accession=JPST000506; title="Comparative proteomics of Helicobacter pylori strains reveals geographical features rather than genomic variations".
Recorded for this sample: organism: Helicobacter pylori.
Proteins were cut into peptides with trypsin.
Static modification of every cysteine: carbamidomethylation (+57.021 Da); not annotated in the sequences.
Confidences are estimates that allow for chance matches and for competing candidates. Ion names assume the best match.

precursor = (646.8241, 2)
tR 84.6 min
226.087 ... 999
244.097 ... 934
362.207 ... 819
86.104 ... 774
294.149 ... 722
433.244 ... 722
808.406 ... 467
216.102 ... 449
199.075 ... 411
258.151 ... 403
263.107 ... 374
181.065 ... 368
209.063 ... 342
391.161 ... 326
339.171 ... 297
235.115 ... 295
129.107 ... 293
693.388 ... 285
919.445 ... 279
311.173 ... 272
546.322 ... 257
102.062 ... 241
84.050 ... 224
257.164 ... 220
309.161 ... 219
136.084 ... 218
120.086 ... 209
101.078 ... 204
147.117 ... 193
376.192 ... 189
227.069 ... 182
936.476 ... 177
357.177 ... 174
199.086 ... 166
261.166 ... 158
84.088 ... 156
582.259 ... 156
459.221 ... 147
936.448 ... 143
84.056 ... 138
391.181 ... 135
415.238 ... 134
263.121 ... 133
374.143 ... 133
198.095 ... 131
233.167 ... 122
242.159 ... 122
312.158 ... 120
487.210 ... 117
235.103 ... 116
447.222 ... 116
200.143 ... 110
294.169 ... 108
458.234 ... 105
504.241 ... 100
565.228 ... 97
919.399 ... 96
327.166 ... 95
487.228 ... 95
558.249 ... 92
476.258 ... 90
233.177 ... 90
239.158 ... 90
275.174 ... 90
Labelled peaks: {"147.117": "y(1)", "216.102": "a(2)", "226.087": "b(2)-18", "227.069": "b(2)-17", "233.167": "FL-28 internal", "244.097": "b(2)", "257.164": "y(2)-18", "258.151": "y(2)-17", "261.166": "FL internal", "263.107": "DF internal", "275.174": "y(2)", "339.171": "b(3)-18", "357.177": "b(3)", "362.207": "y(3)", "376.192": "DFL internal", "391.161": "QDF internal", "415.238": "y(4)-18", "433.244": "y(4)", "447.222": "DFLA internal", "504.241": "IQDF internal", "546.322": "y(5)", "582.259": "b(5)-18", "693.388": "y(6)", "808.406": "y(7)", "919.445": "y(8)-17", "936.476": "y(8)"}
Sequence: ENIQDFLASQK
Est. probability: 0.99
Formula: C56H89N15O20; Backbone bonds with an ion: 9 of 10; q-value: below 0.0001; Precursor neutral mass: 1291.634 Da; Stretches of unproven order: E1-N2